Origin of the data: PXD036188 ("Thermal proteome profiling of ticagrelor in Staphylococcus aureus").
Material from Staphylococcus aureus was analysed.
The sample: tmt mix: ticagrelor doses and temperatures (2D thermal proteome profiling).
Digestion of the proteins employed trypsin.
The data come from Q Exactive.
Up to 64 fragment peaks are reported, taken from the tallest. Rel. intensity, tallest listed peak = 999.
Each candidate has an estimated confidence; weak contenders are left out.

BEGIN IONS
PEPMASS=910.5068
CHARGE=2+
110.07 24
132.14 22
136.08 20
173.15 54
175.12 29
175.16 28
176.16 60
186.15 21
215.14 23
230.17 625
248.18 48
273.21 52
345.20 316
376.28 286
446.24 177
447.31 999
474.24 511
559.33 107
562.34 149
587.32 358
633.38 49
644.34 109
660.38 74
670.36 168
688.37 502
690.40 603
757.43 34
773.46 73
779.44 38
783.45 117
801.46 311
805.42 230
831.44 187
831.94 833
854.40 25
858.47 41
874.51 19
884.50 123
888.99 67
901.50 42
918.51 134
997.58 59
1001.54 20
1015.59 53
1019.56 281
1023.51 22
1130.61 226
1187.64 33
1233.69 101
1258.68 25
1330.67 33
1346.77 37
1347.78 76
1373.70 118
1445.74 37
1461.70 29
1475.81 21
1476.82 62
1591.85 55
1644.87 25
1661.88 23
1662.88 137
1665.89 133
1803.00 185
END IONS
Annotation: {"LT internal": 215.14, "whole tag": 230.17, "b1": 345.20, "y1": 376.28, "a2": 446.24, "y2": 447.31, "b2": 474.24, "a3": 559.33, "y3": 562.34, "b3": 587.32, "y4": 633.38, "a4": 660.38, "b4-H2O": 670.36, "b4": 688.37, "y5": 690.40, "a5": 773.46, "b5-H2O": 783.45, "b5": 801.46, "y6": 805.42, "b6-H2O": 884.50, "precursor-H2O++": 901.50, "y7": 918.51, "b7-H2O": 997.58, "y8-H2O": 1001.54, "b7": 1015.59, "y8": 1019.56, "b8": 1130.61, "b9": 1187.64, "y10": 1233.69, "b10": 1258.68, "y11": 1346.77, "b11": 1373.70, "y12": 1475.81}
Proposed sequence: [TMT6plex]-DELTITIDGADAK[TMT6plex]
ID confidence: 0.99
Other contenders: nothing close
Molecular formula: C73[13C]8H136N16[15N]2O28 | Monoisotopic mass: 1818.9981 Da | Precursor error: +0.5 ppm | Matched intensity: 73% | Cleavages seen: 12 of 12 | Observed mass: 1818.999 Da